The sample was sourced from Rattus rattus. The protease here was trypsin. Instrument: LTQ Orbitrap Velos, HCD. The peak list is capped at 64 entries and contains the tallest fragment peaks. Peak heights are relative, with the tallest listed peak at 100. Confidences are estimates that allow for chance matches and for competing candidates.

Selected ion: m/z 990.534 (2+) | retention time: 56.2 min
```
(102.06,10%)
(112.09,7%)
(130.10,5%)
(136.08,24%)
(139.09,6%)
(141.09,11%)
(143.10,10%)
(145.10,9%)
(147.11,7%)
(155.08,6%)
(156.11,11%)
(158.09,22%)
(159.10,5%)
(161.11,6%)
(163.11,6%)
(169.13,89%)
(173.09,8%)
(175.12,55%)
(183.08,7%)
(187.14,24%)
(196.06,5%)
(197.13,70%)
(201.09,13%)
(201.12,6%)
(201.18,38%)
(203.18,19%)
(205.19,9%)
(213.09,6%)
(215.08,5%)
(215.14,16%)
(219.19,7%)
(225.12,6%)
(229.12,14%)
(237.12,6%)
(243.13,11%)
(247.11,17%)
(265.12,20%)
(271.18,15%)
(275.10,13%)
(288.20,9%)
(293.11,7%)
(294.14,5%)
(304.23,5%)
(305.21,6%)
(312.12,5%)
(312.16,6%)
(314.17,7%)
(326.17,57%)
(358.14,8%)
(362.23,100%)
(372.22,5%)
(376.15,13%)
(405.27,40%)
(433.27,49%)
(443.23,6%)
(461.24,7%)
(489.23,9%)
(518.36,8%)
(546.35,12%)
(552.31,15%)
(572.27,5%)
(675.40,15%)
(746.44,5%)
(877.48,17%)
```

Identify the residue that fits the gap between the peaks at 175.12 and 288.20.
Taking the difference yields 113.08, in agreement with leucine or isoleucine (L/I), residue mass 113.08.

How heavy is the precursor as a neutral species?
1979.053 Da, obtained as 2 × (m/z − 1.00728).

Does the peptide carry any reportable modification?
Yes. Modification(s): an iTRAQ 8-plex tag on the N-terminus.

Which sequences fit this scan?
1) (itraq8)-GAIEAELDPVEYTLR [0.99]

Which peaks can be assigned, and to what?
102.06 imm(E), 112.09 imm(R-NH3), 136.08 imm(Y), 158.09 y1-NH3, 175.12 y1, 271.18 y2-NH3, 288.20 y2, 305.21 cleaved tag, 312.16 int(DPV), 314.17 int(AIE), 326.17 int(LDP), 362.23 b1, 372.22 y3-NH3, 405.27 a2, 433.27 b2, 489.23 int(PVEY), 518.36 a3, 546.35 b3, 552.31 y4, 675.40 b4, 746.44 b5, 877.48 y7

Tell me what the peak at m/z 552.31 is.
m/z 552.31 is due to y4, that is, the last 4 residues (YTLR), charge 1+.

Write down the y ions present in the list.
y1, y2, y4 and y7.

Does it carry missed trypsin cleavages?
No missed cleavages.